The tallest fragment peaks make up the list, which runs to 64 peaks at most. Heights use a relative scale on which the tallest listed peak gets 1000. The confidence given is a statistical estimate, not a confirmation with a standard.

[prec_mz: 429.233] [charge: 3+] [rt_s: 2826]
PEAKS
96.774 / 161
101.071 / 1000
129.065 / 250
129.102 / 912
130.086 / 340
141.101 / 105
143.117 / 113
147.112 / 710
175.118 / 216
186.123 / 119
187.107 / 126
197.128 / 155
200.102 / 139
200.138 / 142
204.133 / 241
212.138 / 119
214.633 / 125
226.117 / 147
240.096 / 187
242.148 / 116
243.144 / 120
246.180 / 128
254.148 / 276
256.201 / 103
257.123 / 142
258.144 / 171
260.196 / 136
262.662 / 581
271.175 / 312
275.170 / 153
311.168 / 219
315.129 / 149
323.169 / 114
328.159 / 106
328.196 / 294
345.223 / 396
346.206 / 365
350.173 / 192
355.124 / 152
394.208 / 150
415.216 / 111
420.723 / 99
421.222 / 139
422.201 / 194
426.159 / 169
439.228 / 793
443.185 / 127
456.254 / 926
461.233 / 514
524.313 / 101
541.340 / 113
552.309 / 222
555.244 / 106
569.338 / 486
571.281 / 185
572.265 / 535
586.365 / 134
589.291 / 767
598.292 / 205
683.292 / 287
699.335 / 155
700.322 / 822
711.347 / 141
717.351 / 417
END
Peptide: KAQQIQQDAQK
Confidence: very strong, 99%
PTMs: none
Molecular formula: C53H92N18O19
Theoretical neutral mass: 1284.6786 Da
Share of listed intensity explained: 64%
Cleavages seen: 9 of 10
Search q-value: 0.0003
Observed mass: 1284.677 Da
Residues the ladder does not order: K1-A2
Peak identities:
101.071	immonium Q
129.102	y1-18
130.086	y1-17
147.112	y1
200.102	AQ internal
200.138	b2
242.148	QI internal
257.123	QQ internal
258.144	y2-17
275.170	y2
311.168	b3-17
315.129	QDA internal
328.159	AQQ internal
328.196	b3
346.206	y3
350.173	y6-18(2+)
439.228	b4-17
443.185	QQDA internal
456.254	b4
461.233	y4
541.340	a5
552.309	b5-17
569.338	b5
571.281	y5-18
572.265	y5-17
589.291	y5
699.335	y6-18
700.322	y6-17
717.351	y6

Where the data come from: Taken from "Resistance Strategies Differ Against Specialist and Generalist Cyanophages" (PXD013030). Sample conditions: organism: Synechococcus; treatment: cyanophage infection. Proteins were proteolysed with trypsin. The mass spectrometer used was Q Exactive, with HCD as the fragmentation method.